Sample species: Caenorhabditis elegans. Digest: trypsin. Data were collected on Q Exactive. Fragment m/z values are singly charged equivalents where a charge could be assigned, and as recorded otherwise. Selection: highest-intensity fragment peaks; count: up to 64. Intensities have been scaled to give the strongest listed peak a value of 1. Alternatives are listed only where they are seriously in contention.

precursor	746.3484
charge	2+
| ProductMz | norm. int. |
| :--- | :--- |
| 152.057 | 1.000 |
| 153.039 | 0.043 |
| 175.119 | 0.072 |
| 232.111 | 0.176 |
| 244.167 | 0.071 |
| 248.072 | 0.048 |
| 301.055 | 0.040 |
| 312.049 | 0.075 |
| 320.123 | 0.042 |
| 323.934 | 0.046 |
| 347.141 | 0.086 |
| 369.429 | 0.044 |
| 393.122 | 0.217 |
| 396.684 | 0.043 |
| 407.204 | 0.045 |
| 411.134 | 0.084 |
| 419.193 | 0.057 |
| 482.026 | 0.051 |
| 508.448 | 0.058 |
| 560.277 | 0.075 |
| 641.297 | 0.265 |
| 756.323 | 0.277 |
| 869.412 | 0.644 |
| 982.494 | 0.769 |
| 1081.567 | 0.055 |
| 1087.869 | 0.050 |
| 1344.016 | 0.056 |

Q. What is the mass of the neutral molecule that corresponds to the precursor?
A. Applying (m/z − 1.00728) × 2 yields 1490.682 Da.

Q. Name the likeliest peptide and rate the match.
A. YSC[Carbamidomethyl]VIIDEAHER (confident, 99%)

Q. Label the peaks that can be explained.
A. 175.119 is y1, 248.072 is int(SC[Carbamidomethyl]), 347.141 is int(SC[Carbamidomethyl]V), 393.122 is b3-H2O, 411.134 is b3, 641.297 is y5, 756.323 is y6, 869.412 is y7, 982.494 is y8, 1081.567 is y9

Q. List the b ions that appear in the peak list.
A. b3.

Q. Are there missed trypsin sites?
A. None were missed.